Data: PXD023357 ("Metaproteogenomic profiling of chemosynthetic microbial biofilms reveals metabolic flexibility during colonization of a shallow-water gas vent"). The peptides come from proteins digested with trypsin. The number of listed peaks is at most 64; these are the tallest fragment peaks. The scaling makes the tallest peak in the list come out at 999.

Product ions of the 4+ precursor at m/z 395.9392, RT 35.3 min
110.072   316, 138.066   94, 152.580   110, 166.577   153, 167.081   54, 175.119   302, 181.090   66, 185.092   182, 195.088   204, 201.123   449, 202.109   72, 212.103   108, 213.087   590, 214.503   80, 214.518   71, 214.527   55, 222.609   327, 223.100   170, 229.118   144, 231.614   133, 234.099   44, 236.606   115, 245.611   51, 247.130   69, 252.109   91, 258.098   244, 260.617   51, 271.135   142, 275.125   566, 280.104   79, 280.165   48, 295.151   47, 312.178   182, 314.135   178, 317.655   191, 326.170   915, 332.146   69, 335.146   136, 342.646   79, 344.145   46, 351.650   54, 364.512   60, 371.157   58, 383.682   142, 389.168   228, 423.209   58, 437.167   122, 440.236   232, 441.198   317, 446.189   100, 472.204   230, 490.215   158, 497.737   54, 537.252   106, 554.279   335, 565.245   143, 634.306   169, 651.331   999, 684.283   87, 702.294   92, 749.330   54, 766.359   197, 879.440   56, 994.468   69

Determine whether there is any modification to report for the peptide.
No modifications to list.

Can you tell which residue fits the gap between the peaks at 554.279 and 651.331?
Measured gap 97.052 versus residue mass 97.053: a match to proline (P).

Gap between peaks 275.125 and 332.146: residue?
Spacing 57.021 -> glycine (G), residue mass 57.021.

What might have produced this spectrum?
HHGGTPDIDPNQHR 99%

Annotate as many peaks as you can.
175.12 is y1 | 312.18 is y2 | 440.24 is y3 | 554.28 is y4 | 651.33 is y5 | 326.17 is y5 2+ | 766.36 is y6 | 383.68 is y6 2+ | 879.44 is y7 | 994.47 is y8 | 497.74 is y8 2+ | 364.51 is y9 3+ | 275.13 is b2 | 138.07 is b2 2+ | 332.15 is b3 | 166.58 is b3 2+ | 389.17 is b4 | 195.09 is b4 2+ | 490.22 is b5 | 245.61 is b5 2+ | 702.29 is b7 | 351.65 is b7 2+ | 295.15 is y2-NH3 | 423.21 is y3-NH3 | 537.25 is y4-NH3 | 634.31 is y5-NH3 | 317.66 is y5-NH3 2+ | 749.33 is y6-NH3 | 314.14 is b3-H2O | 371.16 is b4-H2O | 472.20 is b5-H2O | 236.61 is b5-H2O 2+ | 684.28 is b7-H2O | 342.65 is b7-H2O 2+ | 247.13 is a2 | 185.09 is int PD-CO | 201.12 is int DI-CO | 212.10 is int PN | 213.09 is int PD | 229.12 is int DI | 252.11 is int HGG | 344.15 is int DID | 441.20 is int PDID | 110.07 is imm. H

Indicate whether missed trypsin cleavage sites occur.
There are none.

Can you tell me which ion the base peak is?
At m/z 651.331: y5, corresponding to the last 5 residues (PNQHR), charge 1+.